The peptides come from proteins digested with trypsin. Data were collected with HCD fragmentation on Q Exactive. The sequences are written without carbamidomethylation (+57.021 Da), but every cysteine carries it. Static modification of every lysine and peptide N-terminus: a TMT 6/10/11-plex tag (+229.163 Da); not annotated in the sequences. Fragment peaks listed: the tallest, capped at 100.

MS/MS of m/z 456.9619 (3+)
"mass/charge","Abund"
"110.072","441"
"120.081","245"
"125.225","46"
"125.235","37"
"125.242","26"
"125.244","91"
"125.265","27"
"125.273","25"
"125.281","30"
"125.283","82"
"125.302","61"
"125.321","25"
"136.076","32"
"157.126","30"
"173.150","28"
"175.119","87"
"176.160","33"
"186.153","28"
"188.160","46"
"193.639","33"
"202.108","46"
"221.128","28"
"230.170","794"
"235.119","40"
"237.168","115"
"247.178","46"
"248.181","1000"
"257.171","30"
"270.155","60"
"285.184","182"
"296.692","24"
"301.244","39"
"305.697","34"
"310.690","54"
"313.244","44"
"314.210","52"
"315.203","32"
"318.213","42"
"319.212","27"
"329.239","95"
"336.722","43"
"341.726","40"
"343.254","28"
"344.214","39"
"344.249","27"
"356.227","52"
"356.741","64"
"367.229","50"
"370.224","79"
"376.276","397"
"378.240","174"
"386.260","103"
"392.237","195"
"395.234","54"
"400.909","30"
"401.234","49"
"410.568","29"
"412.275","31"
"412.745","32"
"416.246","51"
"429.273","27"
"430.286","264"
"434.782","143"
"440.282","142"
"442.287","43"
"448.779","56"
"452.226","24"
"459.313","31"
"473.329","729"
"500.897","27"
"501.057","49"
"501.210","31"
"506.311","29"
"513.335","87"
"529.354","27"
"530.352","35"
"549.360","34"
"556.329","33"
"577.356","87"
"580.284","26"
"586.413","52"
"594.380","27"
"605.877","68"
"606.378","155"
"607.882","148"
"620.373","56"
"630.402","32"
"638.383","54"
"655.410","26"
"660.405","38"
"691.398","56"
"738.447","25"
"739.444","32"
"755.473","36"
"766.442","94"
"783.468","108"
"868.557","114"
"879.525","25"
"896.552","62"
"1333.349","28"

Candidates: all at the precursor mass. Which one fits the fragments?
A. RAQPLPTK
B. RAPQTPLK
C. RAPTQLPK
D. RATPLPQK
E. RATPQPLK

C
Matched b and y fragment ions: 2 for A, 5 for B, 10 for C, 3 for D and 6 for E.

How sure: 95%
Fragment matches:
193.639,b1^2
230.170,whole tag
237.168,y2^2
376.276,y1
392.237,b5^2
440.282,b2-17
448.779,b6^2
473.329,y2
586.413,y3
638.383,b4-17
655.410,b4
755.473,a5
766.442,b5-17
783.468,b5
868.557,a6
879.525,b6-17
896.552,b6